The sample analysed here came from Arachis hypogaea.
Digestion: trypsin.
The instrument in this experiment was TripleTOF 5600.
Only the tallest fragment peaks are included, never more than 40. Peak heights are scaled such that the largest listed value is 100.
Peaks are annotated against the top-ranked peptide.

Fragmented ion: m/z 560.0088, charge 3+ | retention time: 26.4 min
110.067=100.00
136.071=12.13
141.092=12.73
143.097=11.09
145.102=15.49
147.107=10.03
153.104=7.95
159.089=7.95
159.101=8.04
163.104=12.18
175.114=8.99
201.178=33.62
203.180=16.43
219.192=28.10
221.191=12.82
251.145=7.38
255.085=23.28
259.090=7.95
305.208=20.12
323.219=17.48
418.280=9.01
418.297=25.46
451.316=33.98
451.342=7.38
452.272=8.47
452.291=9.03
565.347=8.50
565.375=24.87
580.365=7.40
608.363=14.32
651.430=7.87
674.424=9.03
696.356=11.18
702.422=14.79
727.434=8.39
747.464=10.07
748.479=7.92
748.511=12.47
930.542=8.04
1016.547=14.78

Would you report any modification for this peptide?
Reportable modification: yes; an iTRAQ 8-plex tag on the N-terminus and an iTRAQ 8-plex tag on K9.

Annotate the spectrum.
{"451.316": "y1 +K[+304.2054]", "651.430": "y3 +SI", "748.479": "y4 +P", "418.297": "b1 +[+304.2054]-L", "565.375": "b2 +F", "702.422": "b3 +H", "930.542": "b5 +ID", "674.424": "a3"}

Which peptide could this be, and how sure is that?
[+304.2054]-LFHIDPSIK[+304.2054] (99%)

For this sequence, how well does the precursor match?
By calculation the m/z is 560.0098, which means an error of -1.7 ppm.

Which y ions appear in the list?
y1, y3 and y4.

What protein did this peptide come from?
Protein disulfide-isomerase (Ahy_B08g094091, A0A444Y833), residues 263 to 271 (shared; other genes: 1).